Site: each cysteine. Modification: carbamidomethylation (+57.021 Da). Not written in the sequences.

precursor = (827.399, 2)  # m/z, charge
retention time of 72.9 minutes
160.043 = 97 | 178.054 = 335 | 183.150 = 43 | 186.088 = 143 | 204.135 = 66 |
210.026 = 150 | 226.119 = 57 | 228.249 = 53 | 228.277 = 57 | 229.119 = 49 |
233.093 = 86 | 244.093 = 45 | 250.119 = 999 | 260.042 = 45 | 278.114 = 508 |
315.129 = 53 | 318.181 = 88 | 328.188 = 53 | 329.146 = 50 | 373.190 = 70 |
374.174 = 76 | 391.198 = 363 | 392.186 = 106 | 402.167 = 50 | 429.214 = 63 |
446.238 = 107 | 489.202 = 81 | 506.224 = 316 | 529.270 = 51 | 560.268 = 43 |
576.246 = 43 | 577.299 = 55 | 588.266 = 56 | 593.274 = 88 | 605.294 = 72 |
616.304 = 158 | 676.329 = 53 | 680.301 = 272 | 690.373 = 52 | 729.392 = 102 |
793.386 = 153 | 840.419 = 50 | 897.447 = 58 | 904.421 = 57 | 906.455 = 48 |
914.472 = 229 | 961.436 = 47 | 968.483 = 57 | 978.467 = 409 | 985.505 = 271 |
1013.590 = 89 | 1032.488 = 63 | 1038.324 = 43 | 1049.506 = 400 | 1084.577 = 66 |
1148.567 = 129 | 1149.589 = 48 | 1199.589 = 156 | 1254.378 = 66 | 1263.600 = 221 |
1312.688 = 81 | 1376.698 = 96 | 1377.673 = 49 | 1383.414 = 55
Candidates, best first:
- NYLDVAGQLSM[Oxidation]QNGK, confident
PTMs: oxidation on M11
Calculated mass: 1652.7828 Da
Bond coverage: 11 of 14
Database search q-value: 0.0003
Residues whose order the peaks leave open: N1-Y2, G7-Q8, G14-K15
Fragment assignments:
160.043 = 97 <unknown> | 178.054 = 335 <unknown> | 183.150 = 43 <unknown> | 186.088 = 143 <int(GQ)> | 204.135 = 66 <y2> |
210.026 = 150 <unknown> | 226.119 = 57 <unknown> | 228.249 = 53 <unknown> | 228.277 = 57 <unknown> | 229.119 = 49 <int(LD)> |
233.093 = 86 <unknown> | 244.093 = 45 <unknown> | 250.119 = 999 <a2> | 260.042 = 45 <unknown> | 278.114 = 508 <b2> |
315.129 = 53 <unknown> | 318.181 = 88 <y3> | 328.188 = 53 <int(LDV)> | 329.146 = 50 <unknown> | 373.190 = 70 <b3-H2O> |
374.174 = 76 <b3-NH3> | 391.198 = 363 <b3> | 392.186 = 106 <unknown> | 402.167 = 50 <unknown> | 429.214 = 63 <y4-NH3> |
446.238 = 107 <y4> | 489.202 = 81 <b4-NH3> | 506.224 = 316 <b4> | 529.270 = 51 <y5-CH4SO> | 560.268 = 43 <unknown> |
576.246 = 43 <y5-NH3> | 577.299 = 55 <a5> | 588.266 = 56 <b5-NH3> | 593.274 = 88 <y5> | 605.294 = 72 <b5> |
616.304 = 158 <y6-CH4SO> | 676.329 = 53 <b6> | 680.301 = 272 <y6> | 690.373 = 52 <unknown> | 729.392 = 102 <y7-CH4SO> |
793.386 = 153 <y7> | 840.419 = 50 <unknown> | 897.447 = 58 <unknown> | 904.421 = 57 <y8-NH3> | 906.455 = 48 <unknown> |
914.472 = 229 <y9-CH4SO> | 961.436 = 47 <y9-NH3> | 968.483 = 57 <unknown> | 978.467 = 409 <y9> | 985.505 = 271 <y10-CH4SO> |
1013.590 = 89 <unknown> | 1032.488 = 63 <y10-NH3> | 1038.324 = 43 <unknown> | 1049.506 = 400 <y10> | 1084.577 = 66 <y11-CH4SO> |
1148.567 = 129 <y11> | 1149.589 = 48 <unknown> | 1199.589 = 156 <unknown> | 1254.378 = 66 <unknown> | 1263.600 = 221 <y12> |
1312.688 = 81 <y13-CH4SO> | 1376.698 = 96 <y13> | 1377.673 = 49 <unknown> | 1383.414 = 55 <unknown>

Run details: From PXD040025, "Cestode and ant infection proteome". The sample was prepared from Temnothorax nylanderi. The study asks how the cestode Anomotaenia brevis changes its ant intermediate host Temnothorax nylanderi, which lives longer and changes behaviour and colour when infected. Haemolymph proteomes of infected ants and uninfected ants were compared to find parasite-secreted proteins and shifts in host proteins. The proteins had been digested by trypsin. Instrument and fragmentation method: Q Exactive HF, HCD.